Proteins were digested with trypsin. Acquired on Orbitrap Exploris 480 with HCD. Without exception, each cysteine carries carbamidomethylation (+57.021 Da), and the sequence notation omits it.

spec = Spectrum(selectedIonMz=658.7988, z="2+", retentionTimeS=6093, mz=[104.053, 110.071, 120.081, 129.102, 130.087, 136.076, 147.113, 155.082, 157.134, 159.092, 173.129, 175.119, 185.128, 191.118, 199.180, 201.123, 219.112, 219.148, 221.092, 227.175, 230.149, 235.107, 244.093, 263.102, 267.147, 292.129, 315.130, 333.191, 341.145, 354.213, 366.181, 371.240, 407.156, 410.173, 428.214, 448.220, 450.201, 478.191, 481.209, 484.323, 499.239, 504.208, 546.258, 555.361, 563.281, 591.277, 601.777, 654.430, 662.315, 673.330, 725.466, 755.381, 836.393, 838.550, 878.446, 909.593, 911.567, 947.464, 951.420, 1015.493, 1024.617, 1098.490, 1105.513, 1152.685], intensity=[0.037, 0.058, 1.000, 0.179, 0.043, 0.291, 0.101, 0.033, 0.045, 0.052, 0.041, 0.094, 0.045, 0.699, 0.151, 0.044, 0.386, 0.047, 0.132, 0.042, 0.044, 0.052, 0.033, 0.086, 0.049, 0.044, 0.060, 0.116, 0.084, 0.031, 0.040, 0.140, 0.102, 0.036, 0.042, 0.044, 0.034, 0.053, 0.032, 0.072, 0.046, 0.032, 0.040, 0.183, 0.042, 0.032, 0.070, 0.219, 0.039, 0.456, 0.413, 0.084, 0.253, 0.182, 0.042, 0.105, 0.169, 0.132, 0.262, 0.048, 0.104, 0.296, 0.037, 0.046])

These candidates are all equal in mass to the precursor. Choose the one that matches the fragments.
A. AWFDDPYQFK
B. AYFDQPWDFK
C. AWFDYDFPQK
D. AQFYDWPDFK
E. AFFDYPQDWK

Candidate E: AFFDYPQDWK. In terms of matched b and y ions, the counts are 1 for A, 2 for B, 1 for C, 1 for D and 10 for E.

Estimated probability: 0.99
Interpreted peaks: 147.113 y1, 333.191 y2, 448.220 y3, 673.330 y5, 836.393 y6, 951.420 y7, 1098.490 y8, 219.112 b2, 366.181 b3, 481.209 b4, 129.102 y1-18, 130.087 y1-17, 191.118 a2, 235.107 int(FD-28), 244.093 int(QD), 263.102 int(FD), 341.145 int(PQD), 410.173 int(FFD), 504.208 int(DYPQ), 120.081 imm(F), 136.076 imm(Y), 159.092 imm(W)
Likely interfering peptide: YGADALAVAIPVR/2 at m/z 658.37, with 175.119 y1, 221.092 b2, 292.129 b3, 371.240 y3, 407.156 b4, 478.191 b5, 484.323 y4, 555.361 y5, 591.277 b6, 654.430 y6, 662.315 b7, 725.466 y7, 838.550 y8, 909.593 y9, 1024.617 y10